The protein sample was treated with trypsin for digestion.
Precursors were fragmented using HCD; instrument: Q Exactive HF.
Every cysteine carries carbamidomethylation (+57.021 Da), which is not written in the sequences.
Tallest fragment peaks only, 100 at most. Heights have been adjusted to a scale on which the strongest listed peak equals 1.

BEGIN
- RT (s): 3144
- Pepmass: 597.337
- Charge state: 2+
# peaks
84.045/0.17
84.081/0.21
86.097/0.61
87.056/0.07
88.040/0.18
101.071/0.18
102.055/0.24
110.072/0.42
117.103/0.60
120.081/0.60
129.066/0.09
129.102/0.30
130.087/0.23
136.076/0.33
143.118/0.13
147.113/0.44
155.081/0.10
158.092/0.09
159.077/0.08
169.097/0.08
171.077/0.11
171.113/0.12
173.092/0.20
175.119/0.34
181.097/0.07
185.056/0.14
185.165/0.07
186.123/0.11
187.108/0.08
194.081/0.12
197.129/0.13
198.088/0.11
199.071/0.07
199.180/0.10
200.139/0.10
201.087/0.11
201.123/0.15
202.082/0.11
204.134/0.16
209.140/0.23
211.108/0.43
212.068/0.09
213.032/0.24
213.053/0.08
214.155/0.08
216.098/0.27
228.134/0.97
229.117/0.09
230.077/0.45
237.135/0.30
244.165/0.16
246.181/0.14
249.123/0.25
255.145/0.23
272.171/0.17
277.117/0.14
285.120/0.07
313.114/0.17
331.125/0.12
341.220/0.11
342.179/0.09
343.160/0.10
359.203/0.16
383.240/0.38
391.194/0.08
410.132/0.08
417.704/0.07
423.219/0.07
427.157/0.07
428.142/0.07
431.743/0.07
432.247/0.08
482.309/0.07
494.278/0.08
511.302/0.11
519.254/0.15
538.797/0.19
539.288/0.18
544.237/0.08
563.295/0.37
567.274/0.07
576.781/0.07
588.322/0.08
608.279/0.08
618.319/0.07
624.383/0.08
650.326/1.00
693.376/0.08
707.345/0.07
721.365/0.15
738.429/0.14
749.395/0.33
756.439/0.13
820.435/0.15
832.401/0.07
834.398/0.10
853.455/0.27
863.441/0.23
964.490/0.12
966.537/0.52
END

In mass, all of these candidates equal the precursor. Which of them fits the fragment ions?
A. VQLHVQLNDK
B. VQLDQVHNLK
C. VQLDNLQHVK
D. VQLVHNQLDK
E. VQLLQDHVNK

Chosen: C (VQLDNLQHVK).

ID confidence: very strong, 99%
Fragment annotation:
| m/z | ion |
|---|---|
| 84.045 | Q-NH3 immonium |
| 84.081 | K-NH3 immonium |
| 86.097 | L/I immonium |
| 87.056 | N immonium |
| 88.040 | D immonium |
| 101.071 | Q immonium |
| 110.072 | H immonium |
| 129.102 | y1-H2O |
| 130.087 | y1-NH3 |
| 147.113 | y1 |
| 200.139 | a2 |
| 211.108 | b2-NH3 |
| 228.134 | b2 |
| 246.181 | y2 |
| 341.220 | b3 |
| 343.160 | internal LDN |
| 383.240 | y3 |
| 511.302 | y4 |
| 538.797 | y9-H2O++ |
| 539.288 | y9-NH3++ |
| 624.383 | y5 |
| 738.429 | y6 |
| 853.455 | y7 |
| 966.537 | y8 |